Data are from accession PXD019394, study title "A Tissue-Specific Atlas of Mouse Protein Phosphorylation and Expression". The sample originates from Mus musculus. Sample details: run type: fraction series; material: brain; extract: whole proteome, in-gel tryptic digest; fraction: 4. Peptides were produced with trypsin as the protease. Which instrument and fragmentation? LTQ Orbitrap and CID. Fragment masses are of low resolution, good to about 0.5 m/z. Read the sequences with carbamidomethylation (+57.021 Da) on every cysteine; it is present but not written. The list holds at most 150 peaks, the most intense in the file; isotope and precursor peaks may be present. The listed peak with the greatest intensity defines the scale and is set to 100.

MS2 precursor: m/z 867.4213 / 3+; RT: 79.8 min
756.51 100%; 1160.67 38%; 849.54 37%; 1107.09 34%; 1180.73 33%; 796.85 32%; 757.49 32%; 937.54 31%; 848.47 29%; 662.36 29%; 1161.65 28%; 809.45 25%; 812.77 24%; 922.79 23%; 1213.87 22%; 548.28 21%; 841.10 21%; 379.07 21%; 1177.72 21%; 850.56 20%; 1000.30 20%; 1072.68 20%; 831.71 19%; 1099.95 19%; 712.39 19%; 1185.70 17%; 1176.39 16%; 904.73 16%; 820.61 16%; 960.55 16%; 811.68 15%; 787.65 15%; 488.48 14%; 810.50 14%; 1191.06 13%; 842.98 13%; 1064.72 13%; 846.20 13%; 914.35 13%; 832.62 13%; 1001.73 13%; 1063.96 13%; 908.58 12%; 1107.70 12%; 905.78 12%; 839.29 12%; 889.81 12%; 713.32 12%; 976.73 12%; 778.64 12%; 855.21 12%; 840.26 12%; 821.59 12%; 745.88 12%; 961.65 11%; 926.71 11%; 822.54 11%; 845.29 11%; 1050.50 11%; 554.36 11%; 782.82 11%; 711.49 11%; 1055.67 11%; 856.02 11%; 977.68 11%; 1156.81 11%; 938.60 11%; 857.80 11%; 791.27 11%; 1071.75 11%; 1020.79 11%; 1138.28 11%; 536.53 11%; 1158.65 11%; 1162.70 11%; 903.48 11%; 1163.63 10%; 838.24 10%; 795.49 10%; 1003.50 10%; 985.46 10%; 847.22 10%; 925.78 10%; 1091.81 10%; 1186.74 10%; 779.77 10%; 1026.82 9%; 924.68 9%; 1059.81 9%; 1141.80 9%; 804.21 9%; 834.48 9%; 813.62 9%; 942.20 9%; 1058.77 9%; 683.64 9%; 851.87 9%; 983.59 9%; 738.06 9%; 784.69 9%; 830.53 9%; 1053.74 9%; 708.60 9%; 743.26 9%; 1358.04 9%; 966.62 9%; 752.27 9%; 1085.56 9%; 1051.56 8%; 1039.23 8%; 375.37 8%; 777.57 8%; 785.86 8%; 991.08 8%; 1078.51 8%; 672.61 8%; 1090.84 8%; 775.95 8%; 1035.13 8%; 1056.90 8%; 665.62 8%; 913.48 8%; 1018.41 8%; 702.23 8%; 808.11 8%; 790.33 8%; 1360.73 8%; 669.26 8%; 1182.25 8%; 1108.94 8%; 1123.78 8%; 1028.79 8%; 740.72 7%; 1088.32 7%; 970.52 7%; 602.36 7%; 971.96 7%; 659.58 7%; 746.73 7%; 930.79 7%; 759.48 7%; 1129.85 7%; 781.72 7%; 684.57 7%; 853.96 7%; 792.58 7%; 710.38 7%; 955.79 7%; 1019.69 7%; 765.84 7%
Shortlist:
1) NSSLAEFVQSLSQTM(ox)GFPQDQIR picked at isotope +1	50%
2) N(deam)SSLAEFVQSLSQTM(ox)GFPQDQIR	15%
3) NSSLAEFVQ(deam)SLSQTM(ox)GFPQDQIR	10%
4) NSSLAEFVQSLSQ(deam)TM(ox)GFPQDQIR	10%
Protein: Ubiquitin carboxyl-terminal hydrolase 7 (Usp7, Q6A4J8) | Location: 600-622 | Organism: Mus musculus | Measured neutral mass: 2599.242 Da (M+1 peak)
Peak labels for the leading candidate:
602.36 b6
659.58 y5
712.39 y12^2+
756.51 y6
757.49 y6 isotope
820.61 b15^2+
848.47 b8
903.48 y7
960.55 y8
961.65 y8 isotope
1035.13 b19^2+
1107.70 y9